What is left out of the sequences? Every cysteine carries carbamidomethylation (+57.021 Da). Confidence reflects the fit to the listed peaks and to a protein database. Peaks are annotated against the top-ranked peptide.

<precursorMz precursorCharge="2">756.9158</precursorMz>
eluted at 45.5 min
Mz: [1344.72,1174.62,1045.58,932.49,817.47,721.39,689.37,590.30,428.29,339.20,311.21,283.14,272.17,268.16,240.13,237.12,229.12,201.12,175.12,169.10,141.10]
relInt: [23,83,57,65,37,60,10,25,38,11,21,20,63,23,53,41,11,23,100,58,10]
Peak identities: y1+ at 175.12, y9+ at 1174.62, y7+ at 932.49, y12++ at 721.39, b2+ at 169.10, y8+ at 1045.58, b3+ at 240.13, y6+ at 817.47, y4+ at 590.30, y11+ at 1344.72, int. VE-CO at 201.12, int. PAV at 268.16, a4+ at 311.21, int. VE at 229.12, b4+ at 339.20, a2+ at 141.10, y5+ at 689.37
Best match: APAVEIDKVWQTR, probability 99%
Error: +4.9 ppm; Backbone bonds with an ion: 10 of 12; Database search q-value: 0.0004; Precursor neutral mass: 1511.817 Da; Order taken from the database: W10-T12

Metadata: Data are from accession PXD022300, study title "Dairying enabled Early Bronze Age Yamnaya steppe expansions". Sample conditions: organism: Homo sapiens; material: dental calculus (ancient). Protease for the digest: trypsin. Which instrument? Q Exactive HF.